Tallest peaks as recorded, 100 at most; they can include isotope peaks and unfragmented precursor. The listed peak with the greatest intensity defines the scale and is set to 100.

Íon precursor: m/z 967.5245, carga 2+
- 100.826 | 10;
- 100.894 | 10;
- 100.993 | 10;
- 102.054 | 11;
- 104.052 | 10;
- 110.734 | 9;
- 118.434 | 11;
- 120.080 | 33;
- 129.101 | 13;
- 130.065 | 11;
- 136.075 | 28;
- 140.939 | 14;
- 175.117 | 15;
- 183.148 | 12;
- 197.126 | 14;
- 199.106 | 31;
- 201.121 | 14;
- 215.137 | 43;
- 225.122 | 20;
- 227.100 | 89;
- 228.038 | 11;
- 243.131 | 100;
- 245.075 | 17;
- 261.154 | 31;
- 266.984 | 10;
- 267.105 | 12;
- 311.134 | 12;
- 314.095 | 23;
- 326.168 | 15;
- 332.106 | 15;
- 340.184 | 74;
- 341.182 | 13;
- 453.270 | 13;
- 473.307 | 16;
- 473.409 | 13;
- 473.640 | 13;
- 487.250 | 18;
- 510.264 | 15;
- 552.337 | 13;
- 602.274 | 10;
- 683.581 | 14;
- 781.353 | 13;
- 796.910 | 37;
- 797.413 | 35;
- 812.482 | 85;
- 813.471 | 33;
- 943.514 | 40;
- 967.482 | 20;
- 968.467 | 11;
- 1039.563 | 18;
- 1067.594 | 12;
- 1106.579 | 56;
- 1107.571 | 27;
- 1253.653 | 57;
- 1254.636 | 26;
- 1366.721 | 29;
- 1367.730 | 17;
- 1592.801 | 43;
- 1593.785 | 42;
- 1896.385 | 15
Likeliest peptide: ELVPELFYMPEILVNK - near certain
Molecular formula: C92H144N18O25S; Calculated monoisotopic mass: 1933.0271 Da; Explained intensity: 66%; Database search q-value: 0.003; Measured neutral mass: 1933.034 Da
Assigned peaks: [(243.131, "b2+"), (227.100, "int PE"), (812.482, "y7+"), (340.184, "int PEL"), (1253.653, "y10+"), (1106.579, "y9+"), (1592.801, "y13+"), (215.137, "a2+"), (943.514, "y8+"), (796.910, "y13++"), (797.413, "y13++ isotope"), (120.080, "imm. F"), (199.106, "int PE-CO"), (261.154, "y2+"), (1366.721, "y11+"), (136.075, "imm. Y"), (225.122, "b2-H2O+"), (487.250, "int PELF"), (1367.730, "y11+ isotope"), (473.307, "y4+"), (326.168, "int VPE"), (197.126, "int VP"), (781.353, "int PELFYM"), (552.337, "int PEILV"), (129.101, "y1-H2O+"), (311.134, "int FY"), (102.054, "a1+"), (104.052, "imm. M")]

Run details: Sample origin: Marchantia polymorpha. Conditions of this sample: run type: fraction series; material: thallus with rhizoids; pooled conditions: Tak-1, Tak-2, Mpfer-1, Mpmri-1; extract: strong cation exchange fractionation; fraction: SCX fraction 7. The peptides come from proteins digested with trypsin. Instrument and fragmentation method: Q Exactive Plus, HCD.